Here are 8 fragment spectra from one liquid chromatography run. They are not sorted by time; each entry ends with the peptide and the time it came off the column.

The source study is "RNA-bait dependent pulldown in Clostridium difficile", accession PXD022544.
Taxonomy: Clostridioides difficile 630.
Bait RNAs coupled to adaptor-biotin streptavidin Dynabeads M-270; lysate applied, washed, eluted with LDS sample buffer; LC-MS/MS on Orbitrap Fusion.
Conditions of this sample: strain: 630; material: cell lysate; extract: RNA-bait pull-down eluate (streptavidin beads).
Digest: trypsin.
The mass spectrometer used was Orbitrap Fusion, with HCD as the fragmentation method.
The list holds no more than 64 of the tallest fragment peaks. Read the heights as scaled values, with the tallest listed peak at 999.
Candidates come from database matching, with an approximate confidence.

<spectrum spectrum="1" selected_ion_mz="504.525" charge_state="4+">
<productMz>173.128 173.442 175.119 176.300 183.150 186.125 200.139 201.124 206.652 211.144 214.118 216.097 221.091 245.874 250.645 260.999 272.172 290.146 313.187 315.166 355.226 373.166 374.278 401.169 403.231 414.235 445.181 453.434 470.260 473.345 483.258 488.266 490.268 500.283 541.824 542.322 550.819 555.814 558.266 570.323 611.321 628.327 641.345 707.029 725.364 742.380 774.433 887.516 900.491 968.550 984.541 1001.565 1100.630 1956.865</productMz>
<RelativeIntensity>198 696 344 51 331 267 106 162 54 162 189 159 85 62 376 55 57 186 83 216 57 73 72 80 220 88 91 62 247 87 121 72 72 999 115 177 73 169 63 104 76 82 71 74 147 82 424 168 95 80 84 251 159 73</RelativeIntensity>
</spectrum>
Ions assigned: y1 175.119; y4^2 250.645; y2 290.146; y3 403.231; b4 445.181; y4-NH3 483.258; b9-H2O^2 490.268; y4 500.283; b10^2 555.814; b5 558.266; y5-NH3 611.321; y7-NH3 725.364; y7 742.380; b8 900.491
Possible sequences:
1. YSHGIKTLPIYGGQPIDR (prob. 0.99)
Elution time: 25.7 minutes

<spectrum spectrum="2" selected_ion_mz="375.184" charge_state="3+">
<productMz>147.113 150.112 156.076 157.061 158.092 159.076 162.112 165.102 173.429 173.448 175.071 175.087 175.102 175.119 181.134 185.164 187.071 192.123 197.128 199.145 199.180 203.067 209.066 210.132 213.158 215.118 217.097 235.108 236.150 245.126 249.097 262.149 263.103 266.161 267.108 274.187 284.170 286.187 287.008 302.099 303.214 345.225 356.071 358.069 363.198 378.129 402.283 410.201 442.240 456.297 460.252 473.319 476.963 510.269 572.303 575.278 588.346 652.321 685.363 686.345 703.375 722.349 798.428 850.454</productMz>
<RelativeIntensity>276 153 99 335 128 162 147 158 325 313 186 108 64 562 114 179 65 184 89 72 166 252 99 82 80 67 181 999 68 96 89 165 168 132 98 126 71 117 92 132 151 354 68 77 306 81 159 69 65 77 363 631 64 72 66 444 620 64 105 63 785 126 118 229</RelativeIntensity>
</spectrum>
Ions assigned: y1 147.113; b2 159.076; y2-NH3 286.187; int. DDA 302.099; y2 303.214; int. DFD 378.129; y3 402.283; int. DAVR 442.240; y4-NH3 456.297; y4 473.319; y5 588.346; y6-H2O 685.363; y6-NH3 686.345; y6 703.375
Possible sequences:
1. ASDFDDAVRK (prob. 0.99)
Elution time: 19.6 minutes

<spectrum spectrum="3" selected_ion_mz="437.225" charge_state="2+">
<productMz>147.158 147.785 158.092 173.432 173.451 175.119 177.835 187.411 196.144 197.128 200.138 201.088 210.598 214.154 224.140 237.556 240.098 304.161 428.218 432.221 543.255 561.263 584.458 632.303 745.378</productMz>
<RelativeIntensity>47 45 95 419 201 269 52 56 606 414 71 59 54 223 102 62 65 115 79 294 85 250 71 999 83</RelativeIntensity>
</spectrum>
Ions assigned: y1-NH3 158.092; y1 175.119; int. AE 201.088; a2 214.154; b2-H2O 224.140; y2 304.161; p-H2O^2 428.218; y3 432.221; y4-H2O 543.255; y4 561.263; y5 632.303; y6 745.378
Possible sequences:
1. QIAEQER (prob. 0.99)
Elution time: 15.3 minutes

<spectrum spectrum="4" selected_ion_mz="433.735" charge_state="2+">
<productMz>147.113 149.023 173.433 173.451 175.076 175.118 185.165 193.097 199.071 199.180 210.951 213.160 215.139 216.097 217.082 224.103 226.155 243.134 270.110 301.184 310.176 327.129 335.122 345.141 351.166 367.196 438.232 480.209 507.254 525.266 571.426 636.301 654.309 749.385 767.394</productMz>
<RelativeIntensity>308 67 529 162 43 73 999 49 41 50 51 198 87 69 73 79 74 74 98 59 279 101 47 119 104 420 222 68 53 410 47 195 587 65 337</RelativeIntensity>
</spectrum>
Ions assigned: y1 147.113; a2 185.165; int. ES-H2O 199.071; b2 213.160; int. LE-CO 215.139; int. SAG 216.097; int. ES 217.082; int. LE 243.134; y2 310.176; int. ESAG 345.141; y3 367.196; y4 438.232; y5-H2O 507.254; y5 525.266; y6-H2O 636.301; y6 654.309; y7-H2O 749.385; y7 767.394
Possible sequences:
1. VLESAGYK (prob. 0.99)
Elution time: 19.4 minutes

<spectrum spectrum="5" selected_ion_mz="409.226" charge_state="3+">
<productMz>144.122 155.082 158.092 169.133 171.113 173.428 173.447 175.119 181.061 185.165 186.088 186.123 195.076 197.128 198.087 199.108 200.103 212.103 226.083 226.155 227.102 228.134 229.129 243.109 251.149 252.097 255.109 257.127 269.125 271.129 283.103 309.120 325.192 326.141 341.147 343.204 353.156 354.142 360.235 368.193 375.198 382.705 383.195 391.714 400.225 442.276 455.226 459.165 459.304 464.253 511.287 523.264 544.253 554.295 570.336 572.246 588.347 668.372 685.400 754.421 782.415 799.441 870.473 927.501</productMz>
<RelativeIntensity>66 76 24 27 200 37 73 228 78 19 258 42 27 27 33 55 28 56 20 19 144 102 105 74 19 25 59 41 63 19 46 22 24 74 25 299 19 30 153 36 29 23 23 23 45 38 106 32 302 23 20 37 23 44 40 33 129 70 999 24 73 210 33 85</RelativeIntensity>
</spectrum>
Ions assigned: y1-NH3 158.092; b2 171.113; y1 175.119; int. AN 186.088; int. GK 186.123; int. PE-CO 199.108; int. AGA 200.103; int. NP 212.103; int. PE 227.102; b3 228.134; int. GAN 243.109; int. NPE 341.147; y6^2 343.204; y3 360.235; int. PEVG 383.195; y7-NH3^2 391.714; y7^2 400.225; y4-NH3 442.276; y4 459.304; y9^2 464.253; int. PEVGK 511.287; b7-H2O 523.264; y5-H2O 570.336; y5 588.347; y6-NH3 668.372; y6 685.400; y7-NH3 782.415; y7 799.441; y8 870.473; y9 927.501
Possible sequences:
1. GLGAGANPEVGKR (prob. 0.99)
Elution time: 18.6 minutes

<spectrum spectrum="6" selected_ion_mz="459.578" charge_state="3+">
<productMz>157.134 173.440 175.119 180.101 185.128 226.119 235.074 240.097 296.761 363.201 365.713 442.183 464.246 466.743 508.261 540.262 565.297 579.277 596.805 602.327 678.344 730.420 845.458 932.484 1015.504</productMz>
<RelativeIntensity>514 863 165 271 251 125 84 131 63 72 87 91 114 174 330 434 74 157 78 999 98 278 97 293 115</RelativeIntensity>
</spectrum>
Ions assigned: a2 157.134; y1 175.119; b2 185.128; int. PQ 226.119; int. M(ox)S 235.074; y6^2 365.713; y8^2 466.743; y9-CH4SO^2 508.261; y9^2 540.262; y10^2 596.805; y5 602.327; y6 730.420; y7 845.458; y8 932.484
Possible sequences:
1. IAIM(ox)SDKPQTTR (prob. 0.99)
Elution time: 18.5 minutes

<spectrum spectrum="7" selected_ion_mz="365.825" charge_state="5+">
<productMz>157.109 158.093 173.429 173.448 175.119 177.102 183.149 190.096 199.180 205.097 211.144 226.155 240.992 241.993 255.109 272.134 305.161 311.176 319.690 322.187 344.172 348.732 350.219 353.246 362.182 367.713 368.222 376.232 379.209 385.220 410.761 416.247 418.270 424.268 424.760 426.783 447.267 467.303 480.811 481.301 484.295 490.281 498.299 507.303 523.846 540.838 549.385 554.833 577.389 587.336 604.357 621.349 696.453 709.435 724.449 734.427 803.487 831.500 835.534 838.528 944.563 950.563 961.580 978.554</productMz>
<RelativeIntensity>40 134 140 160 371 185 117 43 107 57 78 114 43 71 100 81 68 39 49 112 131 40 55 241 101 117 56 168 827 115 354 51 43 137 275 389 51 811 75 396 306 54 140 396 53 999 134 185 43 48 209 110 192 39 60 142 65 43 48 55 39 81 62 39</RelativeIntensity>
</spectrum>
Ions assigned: y1-H2O 157.109; y1-NH3 158.093; y1 175.119; a2 199.180; y2-NH3 305.161; y2 322.187; y3-NH3 362.182; y3 379.209; int. IDR 385.220; b8^2 481.301; y4-NH3 490.281; b4 498.299; y4 507.303; y5-NH3 587.336; y5 604.357; int. PIRPLF 724.449; b8-NH3 944.563
Possible sequences:
1. LIDRPIRPLFPKGFR (prob. 0.98)
Elution time: 26.7 minutes

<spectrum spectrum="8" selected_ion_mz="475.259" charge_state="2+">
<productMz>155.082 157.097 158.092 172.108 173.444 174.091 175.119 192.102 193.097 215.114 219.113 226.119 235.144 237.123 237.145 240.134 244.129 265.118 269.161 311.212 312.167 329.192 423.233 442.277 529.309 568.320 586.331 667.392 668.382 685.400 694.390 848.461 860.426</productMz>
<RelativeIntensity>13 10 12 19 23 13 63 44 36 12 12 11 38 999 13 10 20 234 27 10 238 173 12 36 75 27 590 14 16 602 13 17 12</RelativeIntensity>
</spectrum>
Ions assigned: int. PG 155.082; int. VG 157.097; y1-NH3 158.092; y1 175.119; y2-NH3 215.114; int. VGS-H2O 226.119; a2 237.123; int. VGS 244.129; b2 265.118; y3-NH3 312.167; y3 329.192; y4 442.277; y5 529.309; y6-H2O 568.320; y6 586.331; y7-H2O 667.392; y7 685.400; y8 848.461
Possible sequences:
1. TYVGSIPGR (prob. 0.99)
Elution time: 23.0 minutes